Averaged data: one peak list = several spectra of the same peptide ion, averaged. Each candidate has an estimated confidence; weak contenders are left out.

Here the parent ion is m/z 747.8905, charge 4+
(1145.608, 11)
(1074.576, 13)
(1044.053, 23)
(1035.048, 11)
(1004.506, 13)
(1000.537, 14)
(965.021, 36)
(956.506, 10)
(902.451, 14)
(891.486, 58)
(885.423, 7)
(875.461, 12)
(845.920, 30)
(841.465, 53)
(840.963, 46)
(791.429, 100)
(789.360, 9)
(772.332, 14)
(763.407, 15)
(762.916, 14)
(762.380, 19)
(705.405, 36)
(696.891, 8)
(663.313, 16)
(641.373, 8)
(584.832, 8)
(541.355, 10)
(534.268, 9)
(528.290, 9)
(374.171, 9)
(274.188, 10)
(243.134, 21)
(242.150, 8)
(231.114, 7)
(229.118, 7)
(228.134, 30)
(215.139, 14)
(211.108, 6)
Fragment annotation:
211.11  b2-17
228.13  b2
242.15  int QL
374.17  int PEF
528.29  y9^2
541.36  y4
584.83  y10^2
641.37  y11^2
696.89  y12-17^2
705.41  y12^2
762.92  y13^2
763.41  y13^2+i
772.33  b7-17
789.36  b7
791.43  y14^2
840.96  y15^2
841.47  y15^2+i
885.42  b8-17
891.49  y16^2
902.45  b8
956.51  y17-17^2
965.02  y17^2
1000.54  y18^2
1035.05  y19-18^2
1044.05  y19^2
Sequences that fit:
1. LNMGPEFLSAFTVGDQLLWGAAEPLRR, probability 99%
Formula: C136H210N36O38S
Backbone bonds with an ion: 14 of 26
Protein match: Aspartate-semialdehyde dehydrogenase (asd, P0A9Q9)
Species: Escherichia coli

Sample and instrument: Species sampled: Escherichia coli. Fragmented using HCD.